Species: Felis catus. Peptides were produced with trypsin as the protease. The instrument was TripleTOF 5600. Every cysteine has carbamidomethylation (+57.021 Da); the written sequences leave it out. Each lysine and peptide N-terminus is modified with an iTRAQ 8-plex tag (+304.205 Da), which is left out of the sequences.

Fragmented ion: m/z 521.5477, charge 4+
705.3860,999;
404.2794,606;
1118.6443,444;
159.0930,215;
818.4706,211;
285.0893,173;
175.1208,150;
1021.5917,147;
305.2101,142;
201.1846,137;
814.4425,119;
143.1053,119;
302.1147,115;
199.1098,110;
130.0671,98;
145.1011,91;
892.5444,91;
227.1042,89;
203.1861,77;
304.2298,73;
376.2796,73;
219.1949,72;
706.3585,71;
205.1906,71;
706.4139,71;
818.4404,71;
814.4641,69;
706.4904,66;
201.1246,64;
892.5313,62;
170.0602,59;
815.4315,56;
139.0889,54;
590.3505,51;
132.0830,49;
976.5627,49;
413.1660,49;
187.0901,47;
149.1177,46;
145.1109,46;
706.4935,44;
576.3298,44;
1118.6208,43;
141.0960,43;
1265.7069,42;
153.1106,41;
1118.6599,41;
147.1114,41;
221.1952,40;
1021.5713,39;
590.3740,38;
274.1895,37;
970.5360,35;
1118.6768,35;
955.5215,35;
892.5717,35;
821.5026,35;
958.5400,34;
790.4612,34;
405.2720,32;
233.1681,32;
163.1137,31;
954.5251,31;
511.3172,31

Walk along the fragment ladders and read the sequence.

Precursor: m/z 521.5477; charge: 4+; neutral mass: 2082.162 Da.

Starting from water plus a proton (19.018), the y series reads from the C-terminus:
y1 175.1208: +156.1030 = R
y2 274.1895: +99.0687 = V
y3 706.4904: +432.3009 = K(+304.21)
y4 821.5026: +115.0122 = D
y5 892.5444: +71.0418 = A
y6 1021.5917: +129.0473 = E
y7 1118.6443: +97.0526 = P
y8 1265.7069: +147.0626 = F
Subtracting the last y ion from MH+: 817.46 = a gap, not read here

The b series is read from the N-terminus and starts from a proton (1.007):
b1 404.2794: +403.2721 = V with the terminal +304.21
b2 590.3505: +186.0711 = W
b3 705.3860: +115.0355 = D
b4 818.4706: +113.0846 = L/I

Spectrum assigned to VWDLFPEADKVR (calc. 2082.172 Da). Telling L from I takes more than these masses.

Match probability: 0.99
Annotated peaks: {"175.1208": "y1", "274.1895": "y2", "706.4904": "y3", "821.5026": "y4", "892.5444": "y5", "1021.5917": "y6", "1118.6443": "y7", "1265.7069": "y8", "404.2794": "b1", "590.3505": "b2", "705.3860": "b3", "818.4706": "b4", "376.2796": "a1", "227.1042": "internal PE", "302.1147": "internal WD", "413.1660": "internal PEAD", "159.0930": "W immonium", "305.2101": "tag ion"}